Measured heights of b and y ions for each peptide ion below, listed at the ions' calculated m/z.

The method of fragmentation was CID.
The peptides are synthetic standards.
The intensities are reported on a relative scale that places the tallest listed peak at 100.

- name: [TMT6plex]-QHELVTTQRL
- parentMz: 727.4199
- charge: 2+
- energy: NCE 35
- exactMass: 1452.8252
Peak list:
661.873 : 100.0 [b9^2+]
1096.611 : 95.0 [y9]
830.509 : 71.0 [y7]
836.483 : 65.0 [b5]
624.330 : 64.0 [b3]
358.229 : 49.0 [b1]
618.357 : 41.0 [y5]
959.552 : 40.0 [y8]
737.414 : 33.0 [b4]
495.288 : 31.0 [b2]
717.425 : 31.0 [y6]
548.809 : 13.0 [y9^2+]
937.530 : 13.0 [b6]
517.309 : 12.0 [y4]
418.745 : 11.0 [b5^2+]
583.822 : 8.0 [b8^2+]
416.262 : 6.0 [y3]
1166.637 : 6.0 [b8]
359.216 : 5.0 [y6^2+]
469.269 : 5.0 [b6^2+]
1038.578 : 4.0 [b7]
288.203 : 3.0 [y2]
519.793 : 2.0 [b7^2+]

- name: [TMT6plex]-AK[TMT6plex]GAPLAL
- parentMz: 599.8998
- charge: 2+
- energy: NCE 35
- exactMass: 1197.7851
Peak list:
498.834 : 100.0 [b6^2+]
534.352 : 98.0 [b7^2+]
393.766 : 40.0 [b4^2+]
786.524 : 23.0 [b4]
442.292 : 14.0 [b5^2+]
413.276 : 6.0 [y4]
715.487 : 3.0 [b3]
898.592 : 3.0 [y7]
301.207 : 2.0 [b1]
316.223 : 2.0 [y3]
658.465 : 2.0 [b2]
996.661 : 2.0 [b6]

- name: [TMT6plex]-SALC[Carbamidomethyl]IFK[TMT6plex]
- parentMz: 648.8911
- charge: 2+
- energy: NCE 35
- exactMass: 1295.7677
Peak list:
796.459 : 100.0 [y4]
523.344 : 87.0 [y2]
501.323 : 62.0 [b3]
388.239 : 59.0 [b2]
909.543 : 54.0 [y5]
661.354 : 51.0 [b4]
376.276 : 48.0 [y1]
774.438 : 48.0 [b5]
636.428 : 47.0 [y3]
980.580 : 43.0 [y6]
921.507 : 39.0 [b6]
317.202 : 32.0 [b1]
490.794 : 1.0 [y6^2+]

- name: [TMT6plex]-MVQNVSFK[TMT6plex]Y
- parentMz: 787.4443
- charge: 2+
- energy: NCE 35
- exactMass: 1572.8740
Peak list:
696.907 : 100.0 [b8^2+]
773.440 : 74.0 [y4]
702.381 : 53.0 [b4]
361.211 : 49.0 [b1]
1213.678 : 48.0 [y8]
1114.609 : 47.0 [y7]
986.551 : 41.0 [y6]
460.279 : 38.0 [b2]
801.449 : 38.0 [b5]
588.338 : 31.0 [b3]
872.508 : 28.0 [y5]
539.339 : 27.0 [y2]
686.407 : 27.0 [y3]
888.481 : 22.0 [b6]
1035.549 : 13.0 [b7]

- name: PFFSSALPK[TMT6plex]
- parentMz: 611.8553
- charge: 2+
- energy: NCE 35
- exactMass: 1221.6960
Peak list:
473.328 : 100.0 [y2]
750.382 : 49.0 [b7]
586.413 : 20.0 [y3]
637.298 : 13.0 [b6]
657.450 : 10.0 [y4]
376.276 : 6.0 [y1]
744.482 : 6.0 [y5]
479.229 : 5.0 [b4]
566.261 : 5.0 [b5]
831.514 : 5.0 [y6]
392.197 : 4.0 [b3]
978.582 : 4.0 [y7]
245.128 : 3.0 [b2]
489.795 : 3.0 [y7^2+]
847.435 : 2.0 [b8]
563.329 : 1.0 [y8^2+]

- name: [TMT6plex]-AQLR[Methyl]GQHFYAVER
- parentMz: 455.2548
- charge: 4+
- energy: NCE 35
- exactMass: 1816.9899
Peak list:
517.806 : 100.0 [b7^2+]
474.267 : 31.0 [y4]
394.563 : 28.0 [b8^3+]
637.330 : 27.0 [y5]
591.341 : 15.0 [b8^2+]
345.540 : 14.0 [b7^3+]
449.277 : 14.0 [b6^2+]
385.248 : 11.0 [b5^2+]
638.831 : 11.0 [y10^2+]
392.703 : 10.0 [y6^2+]
403.230 : 7.0 [y3]
472.596 : 7.0 [b10^3+]
429.266 : 5.0 [b2]
548.633 : 4.0 [b12^3+]
553.773 : 4.0 [y9^2+]
175.119 : 3.0 [y1]
784.399 : 3.0 [y6]
304.162 : 2.0 [y2]
426.223 : 2.0 [y10^3+]
505.619 : 2.0 [b11^3+]
672.872 : 2.0 [b9^2+]
708.391 : 2.0 [b10^2+]
356.737 : 1.0 [b4^2+]

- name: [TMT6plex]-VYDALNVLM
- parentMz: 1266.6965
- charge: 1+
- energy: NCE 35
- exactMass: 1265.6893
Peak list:
1004.561 : 100.0 [b7]
1117.646 : 72.0 [b8]
905.493 : 55.0 [b6]
607.329 : 33.0 [b3]
791.450 : 22.0 [b5]
678.366 : 15.0 [b4]
492.302 : 3.0 [b2]

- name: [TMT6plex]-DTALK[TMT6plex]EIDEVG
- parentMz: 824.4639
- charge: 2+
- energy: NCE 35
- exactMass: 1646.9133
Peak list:
672.892 : 100.0 [b8^2+]
737.414 : 64.0 [b9^2+]
786.948 : 30.0 [b10^2+]
345.197 : 17.0 [b1]
558.837 : 16.0 [b6^2+]
1303.731 : 14.0 [y10]
615.379 : 10.0 [b7^2+]
601.845 : 6.0 [y9^2+]
494.316 : 4.0 [b5^2+]
517.282 : 3.0 [b3]
630.366 : 3.0 [b4]
1018.562 : 3.0 [y7]
446.245 : 2.0 [b2]
1131.646 : 2.0 [y8]
1202.683 : 2.0 [y9]
987.624 : 1.0 [b5]
1116.667 : 1.0 [b6]
1229.751 : 1.0 [b7]